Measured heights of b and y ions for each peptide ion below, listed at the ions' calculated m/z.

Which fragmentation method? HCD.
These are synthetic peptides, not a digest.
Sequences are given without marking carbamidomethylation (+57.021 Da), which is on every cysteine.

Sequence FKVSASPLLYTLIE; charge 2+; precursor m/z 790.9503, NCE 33
261.145 <100.0> y2
943.561 <73.8> b9
830.477 <51.9> b8
1207.672 <42.1> b11
1320.756 <39.3> b12
148.060 <35.6> y1
276.171 <34.5> b2
620.340 <34.2> b6
604.340 <29.8> b11++
1106.625 <28.3> b10
533.308 <18.7> b5
472.284 <17.8> b9++
375.239 <13.0> b3
553.816 <10.6> b10++
415.742 <7.5> b8++
374.229 <6.8> y3
462.271 <6.5> b4
717.393 <6.0> b7
475.276 <5.4> y4
359.200 <4.8> b7++
961.560 <3.9> y8
660.882 <2.9> b12++

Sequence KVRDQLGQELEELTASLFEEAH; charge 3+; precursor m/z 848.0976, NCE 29
713.370 <100.0> b12++
1004.468 <73.9> y9
769.912 <70.9> b13++
156.077 <64.2> y1
648.849 <63.6> b11++
903.421 <57.4> y8
832.384 <50.6> y7
527.786 <46.1> b9++
584.328 <42.9> b10++
820.436 <42.6> b14++
632.267 <35.8> y5
1117.552 <27.2> y10
227.114 <21.5> y2
855.955 <19.8> b15++
745.352 <19.5> y6
1246.595 <18.2> y11
485.199 <16.2> y4
463.264 <14.3> b8++
740.441 <13.8> b6
1054.564 <13.2> b9
899.471 <12.7> b16++
356.156 <12.5> y3
499.299 <11.0> b4
1167.648 <10.8> b10
925.521 <9.4> b8
1296.691 <7.3> b11
1375.638 <7.2> y12
956.013 <7.0> b17++
1194.108 <6.2> b21++
797.463 <6.1> b7
1029.547 <5.5> b18++
627.357 <4.1> b5
1094.068 <4.0> b19++
1158.589 <3.9> b20++
559.280 <3.9> y10++
384.272 <3.1> b3

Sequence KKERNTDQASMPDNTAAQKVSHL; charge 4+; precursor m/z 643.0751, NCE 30
129.102 <100.0> b2++
640.833 <90.9> y12++
645.317 <88.9> b11++
751.357 <61.1> b13++
853.489 <51.3> y8
782.452 <49.6> y7
572.937 <45.1> b15+++
436.733 <43.3> b7++
814.399 <39.6> y22+++
808.378 <39.0> b14++
500.762 <38.4> b8++
536.281 <36.1> b9++
579.797 <29.4> b10++
706.354 <28.2> y13++
583.356 <27.3> y5
269.161 <27.0> y2
391.730 <25.0> y7++
849.417 <22.9> y16++
356.193 <21.7> y3
455.261 <18.8> y4
132.102 <14.8> y1

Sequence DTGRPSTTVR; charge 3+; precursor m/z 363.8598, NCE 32
437.249 <100.0> y8++
660.367 <50.8> y6
175.119 <38.7> y1
375.235 <24.6> y3
487.773 <19.6> y9++
563.315 <15.9> y5
274.187 <13.6> y2
476.283 <12.8> y4
330.687 <10.9> y6++
408.738 <5.6> y7++
217.082 <4.3> b2
430.204 <2.0> b4

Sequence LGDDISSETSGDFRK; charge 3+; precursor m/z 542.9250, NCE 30
757.342 <100.0> y14++
147.113 <56.1> y1
557.262 <40.3> y10++
728.831 <34.4> y13++
171.113 <33.8> b2
450.282 <27.7> y3
1113.517 <27.1> y10
810.410 <26.1> y7
709.363 <24.1> y6
401.167 <22.5> b4
613.804 <22.2> y11++
671.318 <18.5> y12++
622.331 <18.4> y5
1026.485 <17.1> y9
513.746 <11.2> y9++
286.140 <8.4> b3
514.251 <6.2> b5
405.709 <4.0> y7++